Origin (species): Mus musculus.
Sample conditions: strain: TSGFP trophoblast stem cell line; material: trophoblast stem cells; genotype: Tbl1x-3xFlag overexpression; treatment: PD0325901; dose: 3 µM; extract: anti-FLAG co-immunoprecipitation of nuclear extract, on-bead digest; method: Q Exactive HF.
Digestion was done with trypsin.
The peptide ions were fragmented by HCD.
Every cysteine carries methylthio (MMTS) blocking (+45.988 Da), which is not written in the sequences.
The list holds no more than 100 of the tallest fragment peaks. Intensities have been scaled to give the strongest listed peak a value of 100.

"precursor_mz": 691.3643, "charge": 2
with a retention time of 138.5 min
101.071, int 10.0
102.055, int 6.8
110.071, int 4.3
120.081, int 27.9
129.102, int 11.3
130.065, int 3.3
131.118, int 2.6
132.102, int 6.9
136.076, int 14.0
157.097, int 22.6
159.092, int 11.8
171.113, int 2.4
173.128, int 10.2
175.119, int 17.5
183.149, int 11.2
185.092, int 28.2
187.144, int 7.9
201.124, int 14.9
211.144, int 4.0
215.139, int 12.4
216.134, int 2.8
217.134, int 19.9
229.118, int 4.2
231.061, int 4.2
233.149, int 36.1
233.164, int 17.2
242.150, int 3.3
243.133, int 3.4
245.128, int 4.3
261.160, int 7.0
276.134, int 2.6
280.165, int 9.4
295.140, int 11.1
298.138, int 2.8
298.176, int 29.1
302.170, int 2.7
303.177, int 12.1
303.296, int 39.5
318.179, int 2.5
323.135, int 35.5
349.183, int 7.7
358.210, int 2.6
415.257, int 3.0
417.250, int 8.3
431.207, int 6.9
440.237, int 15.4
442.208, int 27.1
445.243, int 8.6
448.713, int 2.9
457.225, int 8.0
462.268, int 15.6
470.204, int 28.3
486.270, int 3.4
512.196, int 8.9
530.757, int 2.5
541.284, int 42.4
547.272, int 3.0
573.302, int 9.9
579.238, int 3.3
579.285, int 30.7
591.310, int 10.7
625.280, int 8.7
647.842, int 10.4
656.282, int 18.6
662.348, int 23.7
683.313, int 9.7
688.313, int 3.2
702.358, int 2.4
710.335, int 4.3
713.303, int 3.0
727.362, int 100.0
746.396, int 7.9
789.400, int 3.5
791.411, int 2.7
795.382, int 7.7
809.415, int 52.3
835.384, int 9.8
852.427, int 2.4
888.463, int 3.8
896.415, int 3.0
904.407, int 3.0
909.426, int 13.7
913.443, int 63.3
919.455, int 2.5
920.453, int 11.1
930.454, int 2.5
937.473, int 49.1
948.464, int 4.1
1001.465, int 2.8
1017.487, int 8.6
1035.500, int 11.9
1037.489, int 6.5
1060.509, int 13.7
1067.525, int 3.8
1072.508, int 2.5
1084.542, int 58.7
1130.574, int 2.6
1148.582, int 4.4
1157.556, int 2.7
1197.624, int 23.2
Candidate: SPLFQFAEISSR
Estimated probability: 90%
Formula: C63H96N16O19 | Calculated monoisotopic mass: 1380.7038 Da | Bonds covered: 10 of 11 | Species: Mus musculus | Observed mass: 1380.714 Da
Identified fragments: y9 = 1084.542; y7 = 809.415; y8 = 937.473; b3 = 298.176; b2 = 185.092; imm(F) = 120.081; y6 = 662.348; y10 = 1197.624; a2 = 157.097; y1 = 175.119; y4 = 462.268; b8 = 920.453; y5 = 591.310; y11++ = 647.842; imm(Q) = 101.071; b5 = 573.302; b3-H2O = 280.165; b4 = 445.243; a4 = 417.250; y3 = 349.183; imm(E) = 102.055; y9-NH3 = 1067.525; int. PLFQ = 486.270; b7 = 791.411; int. PLF = 358.210; y8-H2O = 919.455; b6-H2O = 702.358